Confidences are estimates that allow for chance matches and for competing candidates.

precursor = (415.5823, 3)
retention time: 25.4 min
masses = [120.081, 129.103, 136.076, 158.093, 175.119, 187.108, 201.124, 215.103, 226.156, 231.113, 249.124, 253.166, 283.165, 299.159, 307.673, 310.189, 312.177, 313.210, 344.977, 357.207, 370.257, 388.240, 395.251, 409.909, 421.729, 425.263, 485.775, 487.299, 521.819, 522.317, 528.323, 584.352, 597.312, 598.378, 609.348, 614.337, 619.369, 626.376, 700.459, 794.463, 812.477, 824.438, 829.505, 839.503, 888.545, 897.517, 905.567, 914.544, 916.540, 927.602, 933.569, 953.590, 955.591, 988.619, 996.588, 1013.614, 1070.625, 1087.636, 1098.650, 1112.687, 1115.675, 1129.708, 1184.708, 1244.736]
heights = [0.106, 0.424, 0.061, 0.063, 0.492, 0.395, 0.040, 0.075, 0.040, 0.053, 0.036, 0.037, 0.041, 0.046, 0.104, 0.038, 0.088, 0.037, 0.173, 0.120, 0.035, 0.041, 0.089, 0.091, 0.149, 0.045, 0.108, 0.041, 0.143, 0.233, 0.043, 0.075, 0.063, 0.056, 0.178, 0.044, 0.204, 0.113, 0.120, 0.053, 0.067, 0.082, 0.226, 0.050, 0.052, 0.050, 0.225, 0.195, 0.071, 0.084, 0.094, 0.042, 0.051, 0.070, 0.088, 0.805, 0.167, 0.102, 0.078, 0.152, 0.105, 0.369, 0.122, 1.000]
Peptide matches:
  DVVRRPPIHR, 99%
Modified residues: none
Elemental formula: C54H93N21O13
Calculated mass: 1243.7262 Da
Source protein: A-kinase anchor protein 13 (AKAP13, Q12802)
Location: 1589-1598
Taxon: Homo sapiens
Neutral mass: 1243.725 Da
Order not fixed by the main ion series: V3-R4
Peaks accounted for: 158.093 = y1-17; 175.119 = y1; 187.108 = a2; 215.103 = b2; 310.189 = y5(2+); 312.177 = y2; 313.210 = int. RR; 388.240 = y6(2+); 409.909 = p-17(3+); 425.263 = y3; 522.317 = y4; 598.378 = a5; 609.348 = b5-17; 619.369 = y5; 626.376 = b5; 905.567 = a8; 914.544 = y7-17; 916.540 = b8-17; 933.569 = b8; 1013.614 = y8-17; 1070.625 = b9; 1112.687 = y9-17; 1129.708 = y9; 1244.736 = p

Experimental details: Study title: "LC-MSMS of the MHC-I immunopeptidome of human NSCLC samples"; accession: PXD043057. Sampled organism(s): Homo sapiens. The sample: material: lung tumor tissue; clinical group: non-small cell lung carcinoma; extract: MHC class I immunoprecipitation (W6/32), eluted peptides. Was there a digestion step? No, the peptides were measured without protease treatment. Acquisition instrument: orbitrap.